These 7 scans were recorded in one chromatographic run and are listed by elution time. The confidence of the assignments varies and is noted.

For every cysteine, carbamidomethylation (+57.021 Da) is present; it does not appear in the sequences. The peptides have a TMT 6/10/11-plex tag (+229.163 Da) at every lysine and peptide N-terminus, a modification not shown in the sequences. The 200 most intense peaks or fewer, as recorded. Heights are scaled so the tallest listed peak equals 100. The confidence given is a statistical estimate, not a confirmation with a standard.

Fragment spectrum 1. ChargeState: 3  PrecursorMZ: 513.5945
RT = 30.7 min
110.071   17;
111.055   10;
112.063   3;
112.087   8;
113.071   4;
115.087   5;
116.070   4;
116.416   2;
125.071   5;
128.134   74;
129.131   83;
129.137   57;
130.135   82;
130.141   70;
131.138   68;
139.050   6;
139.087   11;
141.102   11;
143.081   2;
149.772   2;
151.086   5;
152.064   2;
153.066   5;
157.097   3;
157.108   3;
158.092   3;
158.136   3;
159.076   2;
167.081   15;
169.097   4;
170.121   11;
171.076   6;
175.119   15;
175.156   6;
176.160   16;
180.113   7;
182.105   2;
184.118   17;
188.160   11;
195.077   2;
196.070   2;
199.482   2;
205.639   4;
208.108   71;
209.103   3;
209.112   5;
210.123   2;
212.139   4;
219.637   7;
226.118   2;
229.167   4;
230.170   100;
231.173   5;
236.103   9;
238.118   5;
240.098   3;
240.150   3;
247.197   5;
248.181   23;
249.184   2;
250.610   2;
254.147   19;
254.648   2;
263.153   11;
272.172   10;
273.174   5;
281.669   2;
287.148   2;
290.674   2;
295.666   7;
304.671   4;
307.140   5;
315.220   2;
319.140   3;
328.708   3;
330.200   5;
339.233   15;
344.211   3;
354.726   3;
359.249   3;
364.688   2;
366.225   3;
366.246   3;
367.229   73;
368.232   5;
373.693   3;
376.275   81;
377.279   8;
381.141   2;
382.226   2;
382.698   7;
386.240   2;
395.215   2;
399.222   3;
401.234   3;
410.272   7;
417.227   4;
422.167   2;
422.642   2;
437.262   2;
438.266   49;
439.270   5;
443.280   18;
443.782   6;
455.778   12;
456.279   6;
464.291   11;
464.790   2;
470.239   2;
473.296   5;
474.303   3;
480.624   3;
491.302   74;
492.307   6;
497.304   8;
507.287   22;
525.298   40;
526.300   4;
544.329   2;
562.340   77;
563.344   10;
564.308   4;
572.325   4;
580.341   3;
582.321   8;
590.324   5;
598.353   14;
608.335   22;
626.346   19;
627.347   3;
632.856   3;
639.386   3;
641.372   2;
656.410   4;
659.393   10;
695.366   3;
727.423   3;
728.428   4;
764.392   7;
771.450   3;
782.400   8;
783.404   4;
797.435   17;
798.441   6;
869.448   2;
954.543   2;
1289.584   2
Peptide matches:
1. HASTSS[Phospho]PADK (60%)
2. HASTS[Phospho]SPADK (30%)
3. HAST[Phospho]SSPADK (5%)
Fragment assignments (first sequence):
376.275 y1 +K
491.302 y2 +D
562.340 y3 +A
659.393 y4 +P
330.200 y4(2+)
367.229 b1 +H
184.118 b1(2+)
438.266 b2 +A
219.637 b2(2+)
525.298 b3 +S
263.153 b3(2+)
626.346 b4 +T
359.249 y1-NH3
473.296 y2-H2O
544.329 y3-H2O
507.287 b3-H2O
254.147 b3-H2O(2+)
608.335 b4-H2O
304.671 b4-H2O(2+)
695.366 b5-H2O
782.400 b6-H3PO4
339.233 a1
410.272 a2
497.304 a3
598.353 a4
141.102 int. PA-CO
159.076 int. AS
169.097 int. PA
110.071 imm(H)
230.170 tag ion
128.134 reporter ion
129.131 reporter ion
129.137 reporter ion
130.135 reporter ion
130.141 reporter ion
131.138 reporter ion
231.173 tag ion 13C
254.648 b3-H2O(2+) 13C
368.232 b1 13C
377.279 y1 13C
439.270 b2 13C
474.303 y2-H2O 13C
492.307 y2 13C
526.300 b3 13C
563.344 y3 13C
627.347 b4 13C
783.404 b6-H3PO4 13C

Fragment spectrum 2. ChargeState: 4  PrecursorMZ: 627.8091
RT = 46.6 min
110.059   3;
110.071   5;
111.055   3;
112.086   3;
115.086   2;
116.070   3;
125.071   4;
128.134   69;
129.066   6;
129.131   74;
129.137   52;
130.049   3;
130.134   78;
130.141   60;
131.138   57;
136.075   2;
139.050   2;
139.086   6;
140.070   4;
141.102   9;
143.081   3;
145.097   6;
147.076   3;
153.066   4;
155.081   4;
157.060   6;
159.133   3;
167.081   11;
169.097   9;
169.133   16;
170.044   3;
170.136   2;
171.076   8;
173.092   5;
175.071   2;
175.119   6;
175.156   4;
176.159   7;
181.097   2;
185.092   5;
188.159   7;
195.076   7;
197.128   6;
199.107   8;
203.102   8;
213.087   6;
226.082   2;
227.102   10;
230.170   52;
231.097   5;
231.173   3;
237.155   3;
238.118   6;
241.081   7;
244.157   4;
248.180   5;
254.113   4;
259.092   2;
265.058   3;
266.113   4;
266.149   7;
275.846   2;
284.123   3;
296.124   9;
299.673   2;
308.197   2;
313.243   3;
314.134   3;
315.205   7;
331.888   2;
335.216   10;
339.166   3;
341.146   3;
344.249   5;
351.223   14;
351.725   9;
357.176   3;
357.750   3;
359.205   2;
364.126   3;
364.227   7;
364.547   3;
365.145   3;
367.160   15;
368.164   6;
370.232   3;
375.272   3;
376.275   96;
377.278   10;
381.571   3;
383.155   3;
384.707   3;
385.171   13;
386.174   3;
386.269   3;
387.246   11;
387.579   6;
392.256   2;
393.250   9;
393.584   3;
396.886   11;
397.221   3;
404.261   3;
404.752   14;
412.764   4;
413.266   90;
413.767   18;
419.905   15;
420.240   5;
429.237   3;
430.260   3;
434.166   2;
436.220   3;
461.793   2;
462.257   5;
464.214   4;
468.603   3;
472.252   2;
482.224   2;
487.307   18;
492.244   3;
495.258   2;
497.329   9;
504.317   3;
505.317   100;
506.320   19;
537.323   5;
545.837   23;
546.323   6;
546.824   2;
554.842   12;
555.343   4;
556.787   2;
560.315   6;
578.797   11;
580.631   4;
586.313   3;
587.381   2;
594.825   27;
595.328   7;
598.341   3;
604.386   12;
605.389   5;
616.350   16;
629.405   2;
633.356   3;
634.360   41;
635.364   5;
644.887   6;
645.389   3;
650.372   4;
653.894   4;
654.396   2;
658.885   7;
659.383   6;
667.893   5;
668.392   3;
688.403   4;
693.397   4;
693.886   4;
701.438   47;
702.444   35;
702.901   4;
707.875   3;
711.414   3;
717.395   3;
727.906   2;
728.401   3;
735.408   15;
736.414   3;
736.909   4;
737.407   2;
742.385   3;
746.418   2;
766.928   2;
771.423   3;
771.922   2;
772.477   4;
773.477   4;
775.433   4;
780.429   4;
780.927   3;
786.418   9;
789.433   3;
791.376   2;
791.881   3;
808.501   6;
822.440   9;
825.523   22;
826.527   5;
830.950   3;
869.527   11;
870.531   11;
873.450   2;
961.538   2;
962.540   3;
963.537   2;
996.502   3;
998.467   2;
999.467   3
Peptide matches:
1. RSRLT[Phospho]PVS[Phospho]PESSSTEEK (55%)
2. RSRLT[Phospho]PVSPES[Phospho]SSTEEK (20%)
3. RSRLT[Phospho]PVSPESS[Phospho]STEEK (20%)
Fragment assignments (first sequence):
376.275 y1 +K
505.317 y2 +E
634.360 y3 +E
735.408 y4 +T
822.440 y5 +S
996.502 y7 +SS
386.269 b1 +R
237.155 b2(2+) +S
315.205 b3(2+) +R
462.257 b5(2+) +LT[Phospho]
560.315 b7(2+) +PV
487.307 y2-H2O
244.157 y2-H2O(2+)
616.350 y3-H2O
717.395 y4-H2O
359.205 y4-H2O(2+)
825.523 b5-H3PO4
413.266 b5-H3PO4(2+)
461.793 b6-H3PO4(2+)
594.825 b8-H3PO4(2+)
707.875 b10-H3PO4(2+)
791.376 b11-H2O(2+)
147.076 int. SS-CO
157.060 int. SS-H2O
169.133 int. PV-CO
175.071 int. SS
197.128 int. PV
199.107 int. PE-CO
203.102 int. TE-CO
213.087 int. TE-H2O
227.102 int. PE
231.097 int. TE
241.081 int. EE-H2O
259.092 int. EE
265.058 int. S[Phospho]P
296.124 int. PES-H2O
314.134 int. PES
364.126 int. PVS[Phospho]
112.086 imm(R-NH3)
230.170 tag ion
128.134 reporter ion
129.131 reporter ion
129.137 reporter ion
130.134 reporter ion
130.141 reporter ion
131.138 reporter ion
170.136 int. PV-CO 13C
231.173 tag ion 13C
377.278 y1 13C
413.767 b5-H3PO4(2+) 13C
506.320 y2 13C
595.328 b8-H3PO4(2+) 13C
635.364 y3 13C
736.414 y4 13C
791.881 b11-H2O(2+) 13C
826.527 b5-H3PO4 13C

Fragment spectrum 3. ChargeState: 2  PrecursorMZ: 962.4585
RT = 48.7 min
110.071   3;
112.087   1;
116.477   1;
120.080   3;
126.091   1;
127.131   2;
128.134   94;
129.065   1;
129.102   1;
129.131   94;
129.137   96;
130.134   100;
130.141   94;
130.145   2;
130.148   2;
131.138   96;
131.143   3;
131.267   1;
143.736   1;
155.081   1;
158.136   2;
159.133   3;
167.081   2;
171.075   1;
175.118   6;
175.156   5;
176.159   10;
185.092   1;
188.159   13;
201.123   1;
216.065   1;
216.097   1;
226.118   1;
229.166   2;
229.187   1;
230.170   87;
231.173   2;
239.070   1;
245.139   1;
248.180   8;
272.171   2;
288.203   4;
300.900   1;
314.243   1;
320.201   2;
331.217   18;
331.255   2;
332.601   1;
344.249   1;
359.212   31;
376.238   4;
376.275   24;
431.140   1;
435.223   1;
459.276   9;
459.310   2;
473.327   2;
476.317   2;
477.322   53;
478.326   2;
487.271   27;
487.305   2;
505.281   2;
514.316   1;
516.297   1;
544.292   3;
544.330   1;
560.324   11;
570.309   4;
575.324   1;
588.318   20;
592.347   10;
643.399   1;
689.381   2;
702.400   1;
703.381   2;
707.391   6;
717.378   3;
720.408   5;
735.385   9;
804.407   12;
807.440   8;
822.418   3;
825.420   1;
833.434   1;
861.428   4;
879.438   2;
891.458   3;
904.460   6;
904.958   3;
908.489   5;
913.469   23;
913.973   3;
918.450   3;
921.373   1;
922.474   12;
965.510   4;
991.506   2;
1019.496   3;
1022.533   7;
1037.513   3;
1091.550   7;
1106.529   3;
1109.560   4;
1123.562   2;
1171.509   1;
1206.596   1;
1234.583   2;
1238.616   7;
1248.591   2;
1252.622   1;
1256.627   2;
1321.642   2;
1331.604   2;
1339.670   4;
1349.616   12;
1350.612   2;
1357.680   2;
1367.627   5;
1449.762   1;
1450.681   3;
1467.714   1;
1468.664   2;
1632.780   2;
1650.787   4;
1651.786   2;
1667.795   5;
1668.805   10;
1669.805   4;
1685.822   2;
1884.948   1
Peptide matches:
1. EQTFS[Phospho]GGTSQDTK (98%)
Fragment assignments:
376.275 y1 +K
477.322 y2 +T
592.347 y3 +D
720.408 y4 +Q
807.440 y5 +S
908.489 y6 +T
965.510 y7 +G
1022.533 y8 +G
359.212 b1 +E
487.271 b2 +Q
588.318 b3 +T
735.385 b4 +F
459.310 y2-H2O
575.324 y3-NH3
702.400 y4-H2O
703.381 y4-NH3
891.458 y6-NH3
1091.550 y9-H3PO4
1171.509 y9-H2O
1238.616 y10-H3PO4
1339.670 y11-H3PO4
1467.714 y12-H3PO4
570.309 b3-H2O
717.378 b4-H2O
804.407 b5-H3PO4
861.428 b6-H3PO4
918.450 b7-H3PO4
1019.496 b8-H3PO4
1106.529 b9-H3PO4
1234.583 b10-H3PO4
1349.616 b11-H3PO4
331.217 a1
459.276 a2
560.324 a3
707.391 a4
913.469 precursor-H3PO4(2+)
216.097 int. SQ
120.080 imm(F)
230.170 tag ion
127.131 reporter ion
128.134 reporter ion
129.131 reporter ion
129.137 reporter ion
130.134 reporter ion
130.141 reporter ion
130.145 reporter ion
130.148 reporter ion
131.138 reporter ion
131.143 reporter ion
231.173 tag ion 13C
478.326 y2 13C
913.973 precursor-H3PO4(2+) 13C
1350.612 b11-H3PO4 13C

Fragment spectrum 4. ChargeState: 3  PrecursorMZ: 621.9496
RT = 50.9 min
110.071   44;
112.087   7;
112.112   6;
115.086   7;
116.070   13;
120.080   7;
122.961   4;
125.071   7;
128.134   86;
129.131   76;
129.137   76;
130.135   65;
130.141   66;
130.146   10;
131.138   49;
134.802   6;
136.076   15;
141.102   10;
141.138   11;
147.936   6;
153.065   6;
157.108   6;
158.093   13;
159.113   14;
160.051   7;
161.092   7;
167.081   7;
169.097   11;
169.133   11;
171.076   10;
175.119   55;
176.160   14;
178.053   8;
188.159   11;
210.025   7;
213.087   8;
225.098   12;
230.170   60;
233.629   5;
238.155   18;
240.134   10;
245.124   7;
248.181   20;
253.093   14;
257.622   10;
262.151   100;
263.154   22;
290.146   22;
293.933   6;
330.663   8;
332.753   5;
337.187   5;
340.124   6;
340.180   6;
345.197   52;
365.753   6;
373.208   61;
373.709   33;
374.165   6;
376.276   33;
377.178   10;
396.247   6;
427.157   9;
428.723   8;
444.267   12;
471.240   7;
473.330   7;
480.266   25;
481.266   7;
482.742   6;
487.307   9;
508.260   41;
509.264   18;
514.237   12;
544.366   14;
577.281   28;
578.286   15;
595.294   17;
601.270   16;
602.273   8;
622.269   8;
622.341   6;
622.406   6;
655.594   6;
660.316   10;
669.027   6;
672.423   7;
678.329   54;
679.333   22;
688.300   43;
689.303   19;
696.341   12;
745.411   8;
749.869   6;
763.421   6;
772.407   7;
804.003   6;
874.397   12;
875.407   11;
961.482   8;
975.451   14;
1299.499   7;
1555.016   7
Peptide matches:
1. DYSTLT[Phospho]SVSSHDSR (70%)
2. DYST[Phospho]LTSVSSHDSR (15%)
3. DYS[Phospho]TLTSVSSHDSR (10%)
Fragment assignments (first sequence):
175.119 y1 +R
262.151 y2 +S
377.178 y3 +D
514.237 y4 +H
257.622 y4(2+)
601.270 y5 +S
688.300 y6 +S
874.397 y8 +SV
345.197 b1 +D
508.260 b2 +Y
595.294 b3 +S
696.341 b4 +T
157.108 y1-H2O
158.093 y1-NH3
245.124 y2-NH3
577.281 b3-H2O
678.329 b4-H2O
480.266 a2
225.098 int. SH
253.093 int. HD
340.124 int. SHD
427.157 int. SSHD
110.071 imm(H)
112.087 imm(R-NH3)
136.076 imm(Y)
230.170 tag ion
128.134 reporter ion
129.131 reporter ion
129.137 reporter ion
130.135 reporter ion
130.141 reporter ion
130.146 reporter ion
131.138 reporter ion
263.154 y2 13C
481.266 a2 13C
509.264 b2 13C
578.286 b3-H2O 13C
602.273 y5 13C
679.333 b4-H2O 13C
689.303 y6 13C
875.407 y8 13C

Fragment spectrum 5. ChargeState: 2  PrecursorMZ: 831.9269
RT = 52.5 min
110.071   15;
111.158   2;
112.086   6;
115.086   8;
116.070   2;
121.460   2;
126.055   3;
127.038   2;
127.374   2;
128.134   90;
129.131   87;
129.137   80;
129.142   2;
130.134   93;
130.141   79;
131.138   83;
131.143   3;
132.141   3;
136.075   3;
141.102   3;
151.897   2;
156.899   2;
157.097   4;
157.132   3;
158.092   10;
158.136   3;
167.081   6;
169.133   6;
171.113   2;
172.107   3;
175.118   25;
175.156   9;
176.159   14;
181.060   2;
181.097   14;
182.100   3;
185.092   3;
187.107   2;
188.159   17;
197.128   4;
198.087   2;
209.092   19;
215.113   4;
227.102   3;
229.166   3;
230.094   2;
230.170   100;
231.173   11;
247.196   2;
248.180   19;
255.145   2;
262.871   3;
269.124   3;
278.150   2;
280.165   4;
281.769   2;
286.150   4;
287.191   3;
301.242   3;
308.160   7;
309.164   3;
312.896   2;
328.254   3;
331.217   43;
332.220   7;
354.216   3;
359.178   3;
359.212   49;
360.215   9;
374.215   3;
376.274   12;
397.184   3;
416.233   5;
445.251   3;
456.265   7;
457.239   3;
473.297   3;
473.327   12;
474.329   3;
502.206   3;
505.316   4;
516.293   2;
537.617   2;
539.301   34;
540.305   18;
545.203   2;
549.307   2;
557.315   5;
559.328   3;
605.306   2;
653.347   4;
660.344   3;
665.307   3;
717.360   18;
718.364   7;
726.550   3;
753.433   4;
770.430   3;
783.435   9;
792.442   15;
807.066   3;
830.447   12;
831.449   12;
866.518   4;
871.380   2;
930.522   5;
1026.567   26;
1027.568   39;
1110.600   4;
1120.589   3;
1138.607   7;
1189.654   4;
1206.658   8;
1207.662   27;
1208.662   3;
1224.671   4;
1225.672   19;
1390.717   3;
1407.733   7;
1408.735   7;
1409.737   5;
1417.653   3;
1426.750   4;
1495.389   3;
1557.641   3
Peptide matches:
1. EPT[Phospho]PVLGSGAAAAGR (90%)
2. EPTPVLGS[Phospho]GAAAAGR (5%)
Fragment assignments (first sequence):
175.118 y1 +R
374.215 y4 +AAG
445.251 y5 +A
516.293 y6 +A
660.344 y8 +SG
717.360 y9 +G
1026.567 y12 +PVL
359.212 b1 +E
456.265 b2 +P
158.092 y1-NH3
215.113 y2-NH3
286.150 y3-NH3
1206.658 y14-H3PO4
539.301 b3-H3PO4
331.217 a1
112.086 imm(R-NH3)
230.170 tag ion
128.134 reporter ion
129.131 reporter ion
129.137 reporter ion
129.142 reporter ion
130.134 reporter ion
130.141 reporter ion
131.138 reporter ion
131.143 reporter ion
132.141 reporter ion 13C
231.173 tag ion 13C
332.220 a1 13C
360.215 b1 13C
540.305 b3-H3PO4 13C
718.364 y9 13C

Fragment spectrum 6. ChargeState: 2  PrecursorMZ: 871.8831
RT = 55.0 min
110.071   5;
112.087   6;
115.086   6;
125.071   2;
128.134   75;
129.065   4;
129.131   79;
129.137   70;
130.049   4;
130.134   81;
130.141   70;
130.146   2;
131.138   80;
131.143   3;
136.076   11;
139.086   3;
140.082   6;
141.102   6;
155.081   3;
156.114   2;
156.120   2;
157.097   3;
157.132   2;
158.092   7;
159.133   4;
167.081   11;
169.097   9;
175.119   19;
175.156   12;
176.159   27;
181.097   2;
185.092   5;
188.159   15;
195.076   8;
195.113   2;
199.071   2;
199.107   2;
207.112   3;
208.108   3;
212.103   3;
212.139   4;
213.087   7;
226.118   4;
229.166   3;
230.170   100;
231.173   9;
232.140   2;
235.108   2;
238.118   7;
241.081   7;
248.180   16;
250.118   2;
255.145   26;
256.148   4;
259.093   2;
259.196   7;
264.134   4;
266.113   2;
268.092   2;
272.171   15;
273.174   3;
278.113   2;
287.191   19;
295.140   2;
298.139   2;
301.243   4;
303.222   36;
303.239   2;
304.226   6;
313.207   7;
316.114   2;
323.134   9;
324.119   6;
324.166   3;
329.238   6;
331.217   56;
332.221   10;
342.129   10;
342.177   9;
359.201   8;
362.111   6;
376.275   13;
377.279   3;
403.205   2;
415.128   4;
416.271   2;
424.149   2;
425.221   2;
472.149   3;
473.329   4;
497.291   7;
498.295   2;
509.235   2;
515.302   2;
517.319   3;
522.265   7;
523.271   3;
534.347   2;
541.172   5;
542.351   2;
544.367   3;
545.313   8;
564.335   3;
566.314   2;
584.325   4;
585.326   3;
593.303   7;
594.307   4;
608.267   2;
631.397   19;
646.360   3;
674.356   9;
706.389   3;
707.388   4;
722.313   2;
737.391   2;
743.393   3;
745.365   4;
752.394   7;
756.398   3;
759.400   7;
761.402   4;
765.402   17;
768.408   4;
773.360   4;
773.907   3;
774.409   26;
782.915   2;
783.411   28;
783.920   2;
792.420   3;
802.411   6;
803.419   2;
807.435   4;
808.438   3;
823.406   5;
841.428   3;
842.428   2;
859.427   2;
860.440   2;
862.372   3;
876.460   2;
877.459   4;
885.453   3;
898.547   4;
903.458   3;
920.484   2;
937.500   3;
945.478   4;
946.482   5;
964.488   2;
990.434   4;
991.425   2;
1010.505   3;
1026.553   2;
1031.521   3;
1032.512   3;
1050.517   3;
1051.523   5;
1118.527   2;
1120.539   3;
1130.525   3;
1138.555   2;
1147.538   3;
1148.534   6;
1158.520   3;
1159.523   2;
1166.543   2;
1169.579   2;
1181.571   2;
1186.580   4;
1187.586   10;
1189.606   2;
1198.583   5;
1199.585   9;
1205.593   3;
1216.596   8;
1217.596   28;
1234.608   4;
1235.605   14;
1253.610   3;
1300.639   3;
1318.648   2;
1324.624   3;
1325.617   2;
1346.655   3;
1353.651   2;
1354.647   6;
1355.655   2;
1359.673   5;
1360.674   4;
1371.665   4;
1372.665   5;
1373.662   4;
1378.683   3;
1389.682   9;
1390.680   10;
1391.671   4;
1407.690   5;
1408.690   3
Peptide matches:
1. TPS[Phospho]SSS[Phospho]TLAYSPR (30%)
2. TPS[Phospho]SS[Phospho]STLAYSPR (25%)
3. T[Phospho]PSSS[Phospho]STLAYSPR (10%)
4. TPSS[Phospho]S[Phospho]STLAYSPR (10%)
5. another sequence or form (25%)
Fragment assignments (first sequence):
175.119 y1 +R
272.171 y2 +P
359.201 y3 +S
522.265 y4 +Y
593.303 y5 +A
706.389 y6 +L
807.435 y7 +T
331.217 b1 +T
158.092 y1-NH3
255.145 y2-NH3
342.177 y3-NH3
876.460 y8-H3PO4
1050.517 y10-H3PO4
497.291 b3-H3PO4
584.325 b4-H3PO4
303.222 a1
112.087 imm(R-NH3)
136.076 imm(Y)
230.170 tag ion
128.134 reporter ion
129.131 reporter ion
129.137 reporter ion
130.134 reporter ion
130.141 reporter ion
130.146 reporter ion
131.138 reporter ion
131.143 reporter ion
231.173 tag ion 13C
256.148 y2-NH3 13C
273.174 y2 13C
304.226 a1 13C
332.221 b1 13C
498.295 b3-H3PO4 13C
523.271 y4 13C
585.326 b4-H3PO4 13C
594.307 y5 13C
808.438 y7 13C

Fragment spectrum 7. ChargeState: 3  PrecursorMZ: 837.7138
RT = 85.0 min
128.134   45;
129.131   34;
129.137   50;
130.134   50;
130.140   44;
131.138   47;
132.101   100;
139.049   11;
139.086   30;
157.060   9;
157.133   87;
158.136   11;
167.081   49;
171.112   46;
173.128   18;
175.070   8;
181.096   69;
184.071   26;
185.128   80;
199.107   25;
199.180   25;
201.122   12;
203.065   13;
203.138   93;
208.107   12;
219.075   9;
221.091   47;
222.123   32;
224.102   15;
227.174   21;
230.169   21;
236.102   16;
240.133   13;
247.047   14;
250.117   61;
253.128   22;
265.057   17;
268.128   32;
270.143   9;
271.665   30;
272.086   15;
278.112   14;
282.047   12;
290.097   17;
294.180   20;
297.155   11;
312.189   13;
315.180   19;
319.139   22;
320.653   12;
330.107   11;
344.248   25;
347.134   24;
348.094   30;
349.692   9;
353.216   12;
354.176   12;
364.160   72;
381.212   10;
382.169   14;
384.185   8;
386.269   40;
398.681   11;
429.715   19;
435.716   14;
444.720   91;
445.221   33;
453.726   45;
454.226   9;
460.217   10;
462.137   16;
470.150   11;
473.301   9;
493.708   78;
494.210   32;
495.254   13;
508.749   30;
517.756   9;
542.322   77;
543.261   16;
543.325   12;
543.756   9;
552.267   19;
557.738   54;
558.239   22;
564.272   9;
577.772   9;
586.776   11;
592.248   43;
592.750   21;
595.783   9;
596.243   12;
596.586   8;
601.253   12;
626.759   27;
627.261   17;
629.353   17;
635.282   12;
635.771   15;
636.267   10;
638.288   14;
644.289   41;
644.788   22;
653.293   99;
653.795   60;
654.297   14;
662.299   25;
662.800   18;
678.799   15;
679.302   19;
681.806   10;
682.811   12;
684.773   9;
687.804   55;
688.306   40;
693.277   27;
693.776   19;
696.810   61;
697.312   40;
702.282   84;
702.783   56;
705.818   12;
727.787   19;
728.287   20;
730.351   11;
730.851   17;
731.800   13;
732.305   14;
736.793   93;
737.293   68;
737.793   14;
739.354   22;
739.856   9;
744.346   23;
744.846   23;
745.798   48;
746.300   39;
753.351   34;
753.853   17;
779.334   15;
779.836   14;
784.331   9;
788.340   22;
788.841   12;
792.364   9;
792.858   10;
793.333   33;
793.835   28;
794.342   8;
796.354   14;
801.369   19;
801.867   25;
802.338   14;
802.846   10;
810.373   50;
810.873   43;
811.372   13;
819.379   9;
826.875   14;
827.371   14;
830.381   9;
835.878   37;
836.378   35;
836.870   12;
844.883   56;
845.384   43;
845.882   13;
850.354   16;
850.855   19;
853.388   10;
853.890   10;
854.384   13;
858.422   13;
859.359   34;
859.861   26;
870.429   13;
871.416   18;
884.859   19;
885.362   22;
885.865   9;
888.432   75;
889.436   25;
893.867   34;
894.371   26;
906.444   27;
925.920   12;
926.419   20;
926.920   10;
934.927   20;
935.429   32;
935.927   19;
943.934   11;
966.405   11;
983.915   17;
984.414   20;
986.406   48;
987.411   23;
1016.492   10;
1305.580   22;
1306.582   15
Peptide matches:
1. RSS[Phospho]SSGDQSSDSLNS[Phospho]PTLLAL (55%)
2. RS[Phospho]SSSGDQSSDSLNS[Phospho]PTLLAL (30%)
3. RSS[Phospho]SSGDQSSDSLNSPT[Phospho]LLAL (5%)
Fragment assignments (first sequence):
132.101 y1 +L
203.138 y2 +A
386.269 b1 +R
473.301 b2 +S
320.653 b3(2+) +S[Phospho]
986.406 b7
493.708 b7(2+)
557.738 b8(2+) +Q
601.253 b9(2+) +S
702.282 b11(2+) +SD
745.798 b12(2+) +S
802.338 b13(2+) +L
859.359 b14(2+) +N
185.128 y2-H2O
542.322 b3-H3PO4
271.665 b3-H3PO4(2+)
629.353 b4-H3PO4
315.180 b4-H3PO4(2+)
796.354 b5-H2O
398.681 b5-H2O(2+)
888.432 b7-H3PO4
444.720 b7-H3PO4(2+)
1016.492 b8-H3PO4
508.749 b8-H3PO4(2+)
552.267 b9-H3PO4(2+)
592.248 b9-H2O(2+)
595.783 b10-H3PO4(2+)
1305.580 b11-H3PO4
653.293 b11-H3PO4(2+)
693.277 b11-H2O(2+)
696.810 b12-H3PO4(2+)
736.793 b12-H2O(2+)
753.351 b13-H3PO4(2+)
793.333 b13-H2O(2+)
810.373 b14-H3PO4(2+)
850.354 b14-H2O(2+)
850.855 b14-NH3(2+)
893.867 b15-H3PO4(2+)
157.060 int. SS-H2O
171.112 int. PT-CO
173.128 int. SL-CO
175.070 int. SS
181.096 int. PT-H2O
199.107 int. PT
199.180 int. LL-CO
201.122 int. SL
203.065 int. SD
227.174 int. LL
247.047 int. S[Phospho]P-H2O
265.057 int. S[Phospho]P
272.086 int. SSD-H2O
282.047 int. NS[Phospho]
290.097 int. SSD
294.180 int. PTL-H2O
312.189 int. PTL
230.169 tag ion
128.134 reporter ion
129.131 reporter ion
129.137 reporter ion
130.134 reporter ion
130.140 reporter ion
131.138 reporter ion
445.221 b7-H3PO4(2+) 13C
494.210 b7(2+) 13C
543.325 b3-H3PO4 13C
558.239 b8(2+) 13C
592.750 b9-H2O(2+) 13C
653.795 b11-H3PO4(2+) 13C
654.297 b11-H3PO4(2+) 13C2
693.776 b11-H2O(2+) 13C
697.312 b12-H3PO4(2+) 13C
702.783 b11(2+) 13C
737.293 b12-H2O(2+) 13C
737.793 b12-H2O(2+) 13C2
746.300 b12(2+) 13C
753.853 b13-H3PO4(2+) 13C
793.835 b13-H2O(2+) 13C
794.342 b13-H2O(2+) 13C2
802.846 b13(2+) 13C
810.873 b14-H3PO4(2+) 13C
811.372 b14-H3PO4(2+) 13C2
859.861 b14(2+) 13C
889.436 b7-H3PO4 13C
894.371 b15-H3PO4(2+) 13C
987.411 b7 13C
1306.582 b11-H3PO4 13C

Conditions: Organism: Homo sapiens. Conditions of this sample: strain: KKU-213; material: biliary tract cancer cells; extract: IMAC phosphopeptide enrichment. The protease here was trypsin. MS/MS acquired on Q Exactive.